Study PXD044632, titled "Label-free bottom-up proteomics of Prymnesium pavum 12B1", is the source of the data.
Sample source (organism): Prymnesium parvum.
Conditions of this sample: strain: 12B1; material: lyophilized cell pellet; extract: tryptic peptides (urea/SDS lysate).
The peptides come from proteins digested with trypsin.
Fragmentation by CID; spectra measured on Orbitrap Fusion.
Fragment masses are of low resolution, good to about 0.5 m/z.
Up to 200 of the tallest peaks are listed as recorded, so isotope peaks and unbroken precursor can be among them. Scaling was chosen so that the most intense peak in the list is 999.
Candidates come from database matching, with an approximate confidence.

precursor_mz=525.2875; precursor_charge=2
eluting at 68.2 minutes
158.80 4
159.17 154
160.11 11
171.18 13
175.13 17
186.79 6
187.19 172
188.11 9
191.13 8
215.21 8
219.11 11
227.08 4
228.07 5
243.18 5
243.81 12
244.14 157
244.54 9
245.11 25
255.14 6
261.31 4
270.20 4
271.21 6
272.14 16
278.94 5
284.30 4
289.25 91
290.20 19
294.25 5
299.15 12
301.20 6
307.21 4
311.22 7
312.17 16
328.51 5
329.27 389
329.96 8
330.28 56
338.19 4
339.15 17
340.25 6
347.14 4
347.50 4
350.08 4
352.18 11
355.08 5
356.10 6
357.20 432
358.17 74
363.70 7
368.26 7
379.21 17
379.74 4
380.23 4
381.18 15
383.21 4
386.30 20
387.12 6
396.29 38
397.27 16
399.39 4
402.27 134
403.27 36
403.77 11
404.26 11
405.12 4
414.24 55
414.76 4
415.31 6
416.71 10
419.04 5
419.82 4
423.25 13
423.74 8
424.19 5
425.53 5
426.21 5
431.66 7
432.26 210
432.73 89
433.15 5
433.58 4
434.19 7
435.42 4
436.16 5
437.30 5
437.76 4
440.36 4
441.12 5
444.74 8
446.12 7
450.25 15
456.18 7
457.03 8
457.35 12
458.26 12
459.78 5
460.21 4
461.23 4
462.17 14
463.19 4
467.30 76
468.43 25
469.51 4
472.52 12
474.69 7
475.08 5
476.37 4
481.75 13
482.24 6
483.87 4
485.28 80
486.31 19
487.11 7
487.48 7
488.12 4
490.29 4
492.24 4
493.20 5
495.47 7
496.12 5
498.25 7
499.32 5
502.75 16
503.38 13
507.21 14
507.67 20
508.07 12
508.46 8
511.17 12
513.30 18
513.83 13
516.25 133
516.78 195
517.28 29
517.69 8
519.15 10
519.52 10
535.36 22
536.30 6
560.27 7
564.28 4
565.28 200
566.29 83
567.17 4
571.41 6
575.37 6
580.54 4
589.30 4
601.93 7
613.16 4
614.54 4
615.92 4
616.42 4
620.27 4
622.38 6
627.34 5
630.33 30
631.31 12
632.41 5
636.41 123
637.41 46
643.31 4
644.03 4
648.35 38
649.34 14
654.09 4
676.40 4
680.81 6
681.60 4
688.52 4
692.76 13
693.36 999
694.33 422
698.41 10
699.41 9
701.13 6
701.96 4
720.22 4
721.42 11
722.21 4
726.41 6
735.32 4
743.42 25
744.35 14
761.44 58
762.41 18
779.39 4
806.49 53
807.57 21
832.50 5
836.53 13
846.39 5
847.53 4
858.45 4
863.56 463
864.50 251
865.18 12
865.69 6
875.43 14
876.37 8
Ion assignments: 289.25 is y2 | 402.27 is y3 | 565.28 is y4 | 636.41 is y5 | 693.36 is y6 | 806.49 is y7 | 863.56 is y8 | 432.26 is y8++ | 187.19 is b2 | 244.14 is b3 | 357.20 is b4 | 414.24 is b5 | 485.28 is b6 | 648.35 is b7 | 761.44 is b8 | 396.29 is b5-H2O | 467.30 is b6-H2O | 630.33 is b7-H2O | 743.42 is b8-H2O | 159.17 is a2 | 329.27 is a4 | 386.30 is a5 | 516.25 is prec-H2O++ | 358.17 is b4 isotope | 403.27 is y3 isotope | 468.43 is b6-H2O isotope | 486.31 is b6 isotope | 566.29 is y4 isotope | 631.31 is b7-H2O isotope | 637.41 is y5 isotope | 649.34 is b7 isotope | 694.33 is y6 isotope | 744.35 is b8-H2O isotope | 762.41 is b8 isotope | 807.57 is y7 isotope | 864.50 is y8 isotope
Rank 1: SVGIGAYINR
Probability correct: 0.99
Other contenders: none close
Modifications: none
Monoisotopic mass: 1048.5665 Da
Bonds covered: 7 of 9
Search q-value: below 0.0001
Protein match: Acetyl-CoA carboxylase (AB1Y20_014521, A0AB34IBJ9)
Protein positions: 1698-1707
Organism: Prymnesium parvum
Precursor neutral mass: 1048.560 Da